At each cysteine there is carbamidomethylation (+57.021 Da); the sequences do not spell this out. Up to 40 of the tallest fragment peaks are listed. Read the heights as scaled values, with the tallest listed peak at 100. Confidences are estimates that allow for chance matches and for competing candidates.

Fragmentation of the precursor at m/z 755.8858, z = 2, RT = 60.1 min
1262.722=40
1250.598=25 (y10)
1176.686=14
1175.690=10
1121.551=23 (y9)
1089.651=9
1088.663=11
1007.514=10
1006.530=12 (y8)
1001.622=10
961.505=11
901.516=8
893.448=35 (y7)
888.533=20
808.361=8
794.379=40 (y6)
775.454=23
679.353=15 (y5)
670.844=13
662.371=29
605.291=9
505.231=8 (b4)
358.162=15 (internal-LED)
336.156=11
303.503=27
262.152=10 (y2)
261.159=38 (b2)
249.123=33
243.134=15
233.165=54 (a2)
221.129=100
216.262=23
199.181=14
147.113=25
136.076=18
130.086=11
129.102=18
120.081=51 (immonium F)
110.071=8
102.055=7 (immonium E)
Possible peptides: {"FLEDLVDW(+3.99)NISR": "85%"}
Mods: oxidation to kynurenine on W8
Elemental formula: C68H103N17O22
Calculated mass: 1509.7464 Da
Explained intensity: 39%
Bond coverage: 7 of 11
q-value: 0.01
Observed mass: 1509.757 Da

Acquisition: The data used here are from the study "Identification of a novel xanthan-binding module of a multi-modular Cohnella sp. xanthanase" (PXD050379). Source species: Cohnella sp. Recorded for this sample: strain: 56 VKM B-36720; genome: JAZDQE000000000; material: culture supernatant (secretome); extract: in-gel tryptic digest. The protease used was trypsin. For these measurements the instrument was Q Exactive HF and fragmentation was done by HCD.